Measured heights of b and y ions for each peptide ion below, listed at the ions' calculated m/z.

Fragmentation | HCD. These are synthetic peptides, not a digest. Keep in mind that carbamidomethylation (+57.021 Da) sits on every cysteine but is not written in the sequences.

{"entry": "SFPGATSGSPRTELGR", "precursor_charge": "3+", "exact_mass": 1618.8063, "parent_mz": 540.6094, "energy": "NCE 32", "mass_to_charge": [175.119, 232.140, 235.108, 345.224, 389.182, 414.738, 458.254, 486.765, 523.257, 530.281, 575.315, 580.805, 616.323, 638.302, 644.834, 693.360, 694.844], "I": [34, 4, 66, 32, 6, 10, 10, 57, 4, 138, 22, 234, 294, 4, 970, 1000, 4], "label": ["y1+", "y2+", "b2+", "y3+", "b4+", "y7++", "y8++", "y9++", "b11++", "y10++", "y5+", "y11++", "y12++", "b13++", "y13++", "y14++", "b14++"]}

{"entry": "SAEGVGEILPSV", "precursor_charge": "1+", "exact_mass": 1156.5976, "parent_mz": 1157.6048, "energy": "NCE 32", "mass_to_charge": [159.076, 205.118, 288.119, 302.171, 345.140, 415.255, 444.209, 501.230, 630.273, 743.357, 856.441, 953.494], "I": [82, 65, 106, 816, 315, 382, 530, 162, 1000, 827, 210, 14], "label": ["b2+", "y2+", "b3+", "y3+", "b4+", "y4+", "b5+", "b6+", "b7+", "b8+", "b9+", "b10+"]}

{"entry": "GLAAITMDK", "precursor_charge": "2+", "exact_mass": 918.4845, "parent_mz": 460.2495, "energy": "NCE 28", "mass_to_charge": [147.113, 171.113, 242.150, 262.140, 304.160, 313.187, 393.180, 494.228, 607.312, 678.349, 749.386], "I": [307, 502, 258, 115, 24, 92, 116, 334, 361, 479, 1000], "label": ["y1+", "b2+", "b3+", "y2+", "y5++", "b4+", "y3+", "y4+", "y5+", "y6+", "y7+"]}

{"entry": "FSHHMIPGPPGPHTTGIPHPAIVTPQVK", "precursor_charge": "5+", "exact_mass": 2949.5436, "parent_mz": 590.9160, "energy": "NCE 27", "mass_to_charge": [147.113, 246.181, 255.116, 320.637, 372.167, 377.179, 425.705, 454.216, 471.293, 476.795, 509.226, 572.340, 593.851, 617.348, 640.266, 649.699, 666.997, 671.409, 678.904, 682.049, 701.057, 729.427, 733.408, 747.359, 753.350, 760.721, 771.102, 784.493, 826.394, 827.427, 848.481, 850.403, 855.530, 882.936, 897.007, 907.424, 925.518, 952.583, 974.044, 1186.694], "I": [40, 29, 3, 90, 17, 340, 18, 39, 49, 287, 107, 34, 50, 11, 349, 90, 7, 69, 13, 288, 195, 22, 1000, 8, 279, 10, 15, 77, 10, 11, 9, 8, 29, 38, 10, 38, 11, 173, 27, 8], "label": ["y1+", "y2+", "b4++", "b5++", "b3+", "b6++", "b7++", "b8++", "y4+", "y9++", "b4+", "y5+", "y11++", "y18+++", "b5+", "y19+++", "b19+++", "y6+", "y13++", "y20+++", "y21+++", "y14++", "y22+++", "b14++", "b6+", "b22+++", "y23+++", "y7+", "b16++", "b24+++", "y16++", "b7+", "y8+", "b17++", "y17++", "b8+", "y18++", "y9+", "y19++", "y11+"]}

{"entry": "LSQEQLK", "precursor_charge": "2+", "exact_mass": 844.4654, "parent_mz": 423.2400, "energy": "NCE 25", "mass_to_charge": [147.113, 201.123, 323.182, 517.298, 645.357, 732.389], "I": [337, 340, 96, 250, 567, 1000], "label": ["y1+", "b2+", "y5++", "y4+", "y5+", "y6+"]}